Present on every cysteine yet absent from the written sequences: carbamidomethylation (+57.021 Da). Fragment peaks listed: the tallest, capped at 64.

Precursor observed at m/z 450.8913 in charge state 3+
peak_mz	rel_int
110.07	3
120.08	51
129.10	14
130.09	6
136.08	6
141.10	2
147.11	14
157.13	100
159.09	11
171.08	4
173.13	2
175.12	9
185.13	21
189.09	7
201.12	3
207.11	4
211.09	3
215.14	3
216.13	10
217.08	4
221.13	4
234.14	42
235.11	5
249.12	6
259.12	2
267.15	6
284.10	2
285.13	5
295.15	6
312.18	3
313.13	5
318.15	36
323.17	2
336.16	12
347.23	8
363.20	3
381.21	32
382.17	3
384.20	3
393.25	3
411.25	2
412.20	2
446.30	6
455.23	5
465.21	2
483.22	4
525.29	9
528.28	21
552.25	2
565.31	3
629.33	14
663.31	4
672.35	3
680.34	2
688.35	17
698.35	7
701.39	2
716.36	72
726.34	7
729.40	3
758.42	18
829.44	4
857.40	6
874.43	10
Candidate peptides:
1. FSELWYNVHR, 99%
Molecular formula: C64H87N17O16; Share of listed intensity explained: 22%; Cleavages seen: 7 of 9; Precursor neutral mass: 1349.652 Da; Order not shown by the fragments: F1-S2, E3-L4
Peaks accounted for:
ion	m/z
imm(F)	120.08
y(5)	688.35
a(3)	336.16
imm(W)	159.09
y(6)	874.43
y(4)	525.29
y(1)	175.12
y(6)-NH3	857.40
imm(Y)	136.08
b(2)	235.11
a(2)	207.11
b(5)	663.31
imm(H)	110.07
y(2)	312.18
y(3)	411.25
Further peaks fit a co-eluting peptide: ALSTFFSK [z=2] - y(1) 147.11, b(2) 185.13, y(2) 234.14, y(3) 381.21, y(4) 528.28, y(5) 629.33, y(6) 716.36, y(7) 829.44

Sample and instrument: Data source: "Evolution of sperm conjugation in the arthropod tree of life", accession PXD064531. The proteins had been digested by trypsin. Spectra were acquired on Orbitrap Fusion Lumos.